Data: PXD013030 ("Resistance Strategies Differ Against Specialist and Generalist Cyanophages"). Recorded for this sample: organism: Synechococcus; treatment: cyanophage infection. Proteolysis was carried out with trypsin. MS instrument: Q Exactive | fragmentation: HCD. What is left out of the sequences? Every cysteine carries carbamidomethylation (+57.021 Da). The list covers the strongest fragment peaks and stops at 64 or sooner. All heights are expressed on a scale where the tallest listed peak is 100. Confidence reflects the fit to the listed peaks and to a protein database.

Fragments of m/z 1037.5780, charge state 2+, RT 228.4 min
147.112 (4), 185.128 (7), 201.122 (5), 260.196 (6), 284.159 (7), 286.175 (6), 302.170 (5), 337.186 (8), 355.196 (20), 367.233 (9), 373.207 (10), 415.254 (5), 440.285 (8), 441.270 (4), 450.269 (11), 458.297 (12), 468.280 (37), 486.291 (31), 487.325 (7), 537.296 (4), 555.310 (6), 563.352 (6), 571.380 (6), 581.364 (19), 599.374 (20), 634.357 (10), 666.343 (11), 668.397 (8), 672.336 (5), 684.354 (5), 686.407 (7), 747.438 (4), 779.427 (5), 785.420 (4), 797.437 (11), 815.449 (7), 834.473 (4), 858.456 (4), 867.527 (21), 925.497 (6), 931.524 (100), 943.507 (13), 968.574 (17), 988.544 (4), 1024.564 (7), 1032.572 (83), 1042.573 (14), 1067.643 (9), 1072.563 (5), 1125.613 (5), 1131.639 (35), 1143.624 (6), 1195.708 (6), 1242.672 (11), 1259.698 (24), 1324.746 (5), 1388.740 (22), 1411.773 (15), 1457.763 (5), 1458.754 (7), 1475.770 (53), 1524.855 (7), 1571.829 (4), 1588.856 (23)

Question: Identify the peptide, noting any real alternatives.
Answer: ALTSLLSEQVTPSLM[Oxidation]NLLK, probability 99%

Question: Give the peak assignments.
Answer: y1 at 147.112; b2 at 185.128; internal-SL at 201.122; y2 at 260.196; internal-LTS-H2O at 284.159; b3 at 286.175; internal-LTS at 302.170; b4-H2O at 355.196; b4 at 373.207; internal-LTSL at 415.254; a5 at 458.297; b5-H2O at 468.280; b5 at 486.291; y4 at 487.325; a6 at 571.380; b6-H2O at 581.364; b6 at 599.374; y5 at 634.357; b7-H2O at 668.397; internal-PSLM[Oxidation]NL at 672.336; b7 at 686.407; y6 at 747.438; b8-H2O at 797.437; b8 at 815.449; y7 at 834.473; y8-CH4SO at 867.527; b9-H2O at 925.497; y8 at 931.524; b9 at 943.507; y9-CH4SO at 968.574; b10-H2O at 1024.564; y9 at 1032.572; b10 at 1042.573; y10-CH4SO at 1067.643; b11-H2O at 1125.613; y10 at 1131.639; b11 at 1143.624; y11-CH4SO at 1195.708; y11-NH3 at 1242.672; y11 at 1259.698; y12-CH4SO at 1324.746; y12 at 1388.740; y13-CH4SO at 1411.773; y13-H2O at 1457.763; y13-NH3 at 1458.754; y13 at 1475.770; y14-CH4SO at 1524.855; y14-NH3 at 1571.829; y14 at 1588.856

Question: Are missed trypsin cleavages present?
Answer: No.